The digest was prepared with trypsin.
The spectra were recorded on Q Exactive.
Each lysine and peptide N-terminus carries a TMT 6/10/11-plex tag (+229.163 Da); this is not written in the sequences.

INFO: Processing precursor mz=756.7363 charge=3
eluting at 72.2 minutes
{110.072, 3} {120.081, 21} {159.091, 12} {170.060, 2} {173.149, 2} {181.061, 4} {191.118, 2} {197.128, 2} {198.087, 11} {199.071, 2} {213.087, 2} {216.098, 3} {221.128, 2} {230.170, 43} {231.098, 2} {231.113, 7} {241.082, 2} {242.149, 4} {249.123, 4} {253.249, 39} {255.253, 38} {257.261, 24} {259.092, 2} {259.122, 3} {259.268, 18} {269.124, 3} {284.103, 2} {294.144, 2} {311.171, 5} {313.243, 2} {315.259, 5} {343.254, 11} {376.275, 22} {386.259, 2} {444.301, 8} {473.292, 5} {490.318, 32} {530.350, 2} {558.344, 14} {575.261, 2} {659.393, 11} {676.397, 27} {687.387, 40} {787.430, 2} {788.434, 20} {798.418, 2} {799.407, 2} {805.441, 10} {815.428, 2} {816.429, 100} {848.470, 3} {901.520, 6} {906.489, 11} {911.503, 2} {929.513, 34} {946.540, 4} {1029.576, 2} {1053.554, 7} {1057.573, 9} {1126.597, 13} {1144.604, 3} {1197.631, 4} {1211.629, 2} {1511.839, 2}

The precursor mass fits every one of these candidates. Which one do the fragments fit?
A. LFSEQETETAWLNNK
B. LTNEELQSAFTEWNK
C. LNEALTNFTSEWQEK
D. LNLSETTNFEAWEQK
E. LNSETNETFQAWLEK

Answer: B
Tally of matched b and y ions: 3 for A, 15 for B, 2 for C, 2 for D and 3 for E.

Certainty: 0.99
Assigned peaks: b5+ at 816.429, tag ion at 230.170, b4+ at 687.387, b6+ at 929.513, y2+ at 490.318, y3+ at 676.397, y1+ at 376.275, imm F at 120.081, a5+ at 788.434, b3+ at 558.344, b8-H2O+ at 1126.597, imm W at 159.091, b1+ at 343.254, int(TN-H2O) at 198.087, y5+ at 906.489, a4+ at 659.393, y4+ at 805.441, b7+ at 1057.573, b2+ at 444.301, y6+ at 1053.554, int(FT-H2O) at 231.113, a6+ at 901.520, a1+ at 315.259, y2-NH3+ at 473.292, b9-H2O+ at 1197.631, int(FT) at 249.123, int(LQ) at 242.149, b8+ at 1144.604, int(TN) at 216.098, y4-H2O+ at 787.430, int(EE-H2O) at 241.082, b6-H2O+ at 911.503, b5-NH3+ at 799.407, b5-H2O+ at 798.418, a7+ at 1029.576, a3+ at 530.350, y8+ at 1211.629, int(TE) at 231.098, int(FT-CO) at 221.128, int(TE-H2O) at 213.087, int(EE) at 259.092